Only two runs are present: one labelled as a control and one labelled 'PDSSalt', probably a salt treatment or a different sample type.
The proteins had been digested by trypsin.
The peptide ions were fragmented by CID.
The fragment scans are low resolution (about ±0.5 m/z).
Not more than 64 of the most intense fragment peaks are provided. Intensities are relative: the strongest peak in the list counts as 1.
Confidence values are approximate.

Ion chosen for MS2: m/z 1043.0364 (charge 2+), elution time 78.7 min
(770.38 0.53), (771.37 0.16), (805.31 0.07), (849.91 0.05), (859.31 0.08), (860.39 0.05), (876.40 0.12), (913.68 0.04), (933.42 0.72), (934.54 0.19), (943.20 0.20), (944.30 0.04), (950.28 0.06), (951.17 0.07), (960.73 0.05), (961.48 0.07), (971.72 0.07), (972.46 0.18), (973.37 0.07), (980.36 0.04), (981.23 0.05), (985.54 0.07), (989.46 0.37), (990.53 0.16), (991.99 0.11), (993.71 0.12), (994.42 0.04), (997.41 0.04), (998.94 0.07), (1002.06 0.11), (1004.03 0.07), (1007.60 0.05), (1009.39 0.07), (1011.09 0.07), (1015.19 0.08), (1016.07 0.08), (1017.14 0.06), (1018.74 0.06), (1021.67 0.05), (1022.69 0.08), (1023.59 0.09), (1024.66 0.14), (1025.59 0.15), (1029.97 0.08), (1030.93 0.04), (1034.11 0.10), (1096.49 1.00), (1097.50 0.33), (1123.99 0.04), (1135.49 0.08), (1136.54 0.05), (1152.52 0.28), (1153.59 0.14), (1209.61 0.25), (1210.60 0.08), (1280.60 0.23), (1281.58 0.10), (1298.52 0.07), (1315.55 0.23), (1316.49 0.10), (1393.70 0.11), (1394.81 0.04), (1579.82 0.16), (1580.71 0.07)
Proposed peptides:
1) WVNEYLAIYYPNDGVLR (90%)
Modified residues: none
Formula: C99H141N23O27
Calculated monoisotopic mass: 2084.0367 Da
Precursor mass error: +10.3 ppm
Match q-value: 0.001
Precursor neutral mass: 2084.058 Da
Explained peaks: 1096.49 y9, 933.42 y8, 770.38 y7, 989.46 b8, 1097.50 y9 M+1, 1152.52 b9, 1209.61 y10, 1315.55 b10, 1280.60 y11, 934.54 y8 M+1, 972.46 b8-NH3, 771.37 y7 M+1, 990.53 b8 M+1, 1153.59 b9 M+1, 876.40 b7, 1393.70 y12, 1034.11 p-H2O²⁺, 1281.58 y11 M+1, 1316.49 b10 M+1, 1135.49 b9-NH3, 859.31 b7-NH3, 1210.60 y10 M+1, 805.31 b6, 973.37 b8-NH3 M+1, 1298.52 b10-NH3, 961.48 a8, 860.39 b7-NH3 M+1, 1136.54 b9-NH3 M+1, 1394.81 y12 M+1